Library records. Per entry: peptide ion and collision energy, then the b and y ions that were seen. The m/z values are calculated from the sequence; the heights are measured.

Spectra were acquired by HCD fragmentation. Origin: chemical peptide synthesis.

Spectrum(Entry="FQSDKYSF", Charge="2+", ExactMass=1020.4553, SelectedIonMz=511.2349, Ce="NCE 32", peaks=[(166.086,100,"y1"),(253.118,25,"y2"),(276.134,41,"b2"),(363.166,3,"b3"),(416.182,6,"y3"),(428.695,23,"b7^2"),(544.277,15,"y4"),(659.304,9,"y5"),(746.336,58,"y6"),(769.352,6,"b6"),(856.384,21,"b7"),(874.394,9,"y7")])

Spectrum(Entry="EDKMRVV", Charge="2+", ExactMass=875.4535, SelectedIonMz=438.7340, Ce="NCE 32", peaks=[(118.086,11,"y1"),(217.155,4,"y2"),(245.077,2,"b2"),(316.699,24,"y5^2"),(330.660,9,"b5^2"),(373.256,40,"y3"),(374.213,17,"y6^2"),(380.195,36,"b6^2"),(504.296,100,"y4"),(632.391,36,"y5"),(660.313,3,"b5"),(747.418,12,"y6"),(759.382,8,"b6")])

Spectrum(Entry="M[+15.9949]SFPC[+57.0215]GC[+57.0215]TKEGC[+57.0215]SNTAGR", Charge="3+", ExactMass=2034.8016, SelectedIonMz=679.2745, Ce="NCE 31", peaks=[(175.119,3,"y1"),(235.075,18,"b2"),(382.143,16,"b3"),(404.225,3,"y4"),(605.300,3,"y6"),(670.788,4,"y12^2"),(699.298,11,"y13^2"),(765.331,2,"y7"),(779.314,15,"y14^2"),(822.352,9,"y8"),(827.840,100,"y15^2"),(901.374,16,"y16^2"),(944.890,5,"y17^2"),(951.395,8,"y9"),(1079.490,4,"y10"),(1397.590,4,"y13")])

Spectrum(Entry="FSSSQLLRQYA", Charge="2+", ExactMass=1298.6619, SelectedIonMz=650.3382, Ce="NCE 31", peaks=[(235.108,42,"b2"),(253.118,19,"y2"),(381.177,5,"y3"),(460.253,8,"b8^2"),(524.283,14,"b9^2"),(537.278,65,"y4"),(650.362,81,"y5"),(763.446,82,"y6"),(891.505,44,"y7"),(919.500,26,"b8"),(978.537,50,"y8"),(1047.558,39,"b9"),(1065.569,100,"y9"),(1152.601,49,"y10")])

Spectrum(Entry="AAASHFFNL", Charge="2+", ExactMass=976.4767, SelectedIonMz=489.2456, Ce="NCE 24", peaks=[(132.102,49,"y1"),(143.081,58,"b2"),(214.119,7,"b3"),(246.145,40,"y2"),(366.677,4,"b7^2"),(393.213,4,"y3"),(418.208,5,"y7^2"),(423.698,35,"b8^2"),(438.210,9,"b5"),(453.727,4,"y8^2"),(540.282,2,"y4"),(585.278,24,"b6"),(677.341,5,"y5"),(732.346,67,"b7"),(764.373,15,"y6"),(835.410,80,"y7"),(846.389,100,"b8"),(906.447,11,"y8")])

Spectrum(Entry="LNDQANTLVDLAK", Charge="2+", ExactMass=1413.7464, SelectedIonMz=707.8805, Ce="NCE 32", peaks=[(147.113,94,"y1"),(218.150,82,"y2"),(228.134,88,"b2"),(331.234,60,"y3"),(343.161,61,"b3"),(446.261,100,"y4"),(471.220,25,"b4"),(542.257,20,"b5"),(545.329,58,"y5"),(651.338,26,"y12^2"),(658.413,40,"y6"),(757.348,7,"b7"),(759.461,40,"y7"),(873.504,80,"y8"),(944.541,100,"y9"),(1072.600,18,"y10"),(1187.627,65,"y11"),(1301.670,9,"y12")])

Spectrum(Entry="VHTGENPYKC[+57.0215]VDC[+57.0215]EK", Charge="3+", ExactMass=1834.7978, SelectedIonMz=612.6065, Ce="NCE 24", peaks=[(147.113,3,"y1"),(237.135,35,"b2"),(338.182,5,"b3"),(436.186,8,"y3"),(469.707,2,"y7^2"),(551.213,3,"y4"),(599.765,5,"y9^2"),(638.289,6,"b6"),(650.281,2,"y5"),(656.787,5,"y10^2"),(700.817,5,"b12^2"),(749.819,15,"y12^2"),(800.343,100,"y13^2"),(810.312,11,"y6"),(845.353,3,"b14^2"),(868.872,3,"y14^2"),(898.405,3,"b8"),(938.407,5,"y7")])

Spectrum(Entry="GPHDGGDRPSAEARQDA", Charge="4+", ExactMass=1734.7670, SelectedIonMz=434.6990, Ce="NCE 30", peaks=[(155.081,13,"b2"),(204.087,6,"b4^2"),(205.082,17,"y2"),(264.784,7,"b8^3"),(292.140,23,"b3"),(326.146,9,"b10^3"),(333.140,5,"y3"),(396.673,23,"b8^2"),(407.167,14,"b4"),(468.552,26,"b14^3"),(488.715,80,"b10^2"),(524.234,100,"b11^2"),(549.580,59,"b16^3"),(560.279,68,"y5"),(588.755,28,"b12^2"),(665.311,8,"y13^2"),(689.321,18,"y6")])